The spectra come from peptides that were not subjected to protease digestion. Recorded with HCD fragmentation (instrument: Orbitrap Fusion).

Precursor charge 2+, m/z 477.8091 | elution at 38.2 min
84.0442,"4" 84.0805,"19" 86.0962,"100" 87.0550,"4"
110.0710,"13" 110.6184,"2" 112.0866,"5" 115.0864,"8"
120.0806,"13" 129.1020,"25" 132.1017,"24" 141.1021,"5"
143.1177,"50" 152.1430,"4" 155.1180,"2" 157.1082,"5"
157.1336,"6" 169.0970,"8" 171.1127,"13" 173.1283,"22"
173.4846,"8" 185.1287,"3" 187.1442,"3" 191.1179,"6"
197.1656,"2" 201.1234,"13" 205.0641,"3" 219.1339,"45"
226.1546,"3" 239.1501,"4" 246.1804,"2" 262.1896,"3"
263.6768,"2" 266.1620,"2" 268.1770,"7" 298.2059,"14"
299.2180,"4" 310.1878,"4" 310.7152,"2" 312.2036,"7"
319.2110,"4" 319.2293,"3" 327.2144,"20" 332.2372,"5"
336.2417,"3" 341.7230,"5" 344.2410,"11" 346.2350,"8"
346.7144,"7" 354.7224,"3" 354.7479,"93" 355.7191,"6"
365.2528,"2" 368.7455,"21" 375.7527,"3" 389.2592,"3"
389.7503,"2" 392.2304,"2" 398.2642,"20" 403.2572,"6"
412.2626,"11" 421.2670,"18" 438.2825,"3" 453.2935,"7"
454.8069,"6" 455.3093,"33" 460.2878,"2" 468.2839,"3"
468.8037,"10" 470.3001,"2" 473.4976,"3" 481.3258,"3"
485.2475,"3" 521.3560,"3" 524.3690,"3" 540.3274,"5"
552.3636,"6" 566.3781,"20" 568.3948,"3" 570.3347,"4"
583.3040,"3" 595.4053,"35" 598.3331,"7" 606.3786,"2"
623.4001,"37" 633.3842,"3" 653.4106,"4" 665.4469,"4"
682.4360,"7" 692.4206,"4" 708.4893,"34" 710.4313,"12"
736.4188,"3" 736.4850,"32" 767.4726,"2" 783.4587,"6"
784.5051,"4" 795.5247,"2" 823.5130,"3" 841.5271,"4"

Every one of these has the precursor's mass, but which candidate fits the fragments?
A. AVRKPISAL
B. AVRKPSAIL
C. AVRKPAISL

C.

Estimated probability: 0.99
Annotated peaks:
mz,ion
132.1017,y1 +L
219.1339,y2 +S
403.2572,y4 +AI
784.5051,y7 +RKP
171.1127,b2 +AV
327.2144,b3 +R
455.3093,b4 +K
552.3636,b5 +P
623.4001,b6 +A
312.2036,b6^2
736.4850,b7 +I
368.7455,b7^2
823.5130,b8 +S
412.2626,b8^2
201.1234,y2-H2O
767.4726,y7-NH3
310.1878,b3-NH3
438.2825,b4-NH3
606.3786,b6-NH3
143.1177,a2
299.2180,a3
524.3690,a5
595.4053,a6
708.4893,a7
795.5247,a8
468.8037,prec-H2O^2
141.1021,internal-PA-CO
157.1336,internal-AI-CO
169.0970,internal-PA
185.1287,internal-AI
226.1546,internal-KP
453.2935,internal-RKPA
481.3258,internal-VRKP
84.0805,K-NH3 immonium
86.0962,L/I immonium
112.0866,R-NH3 immonium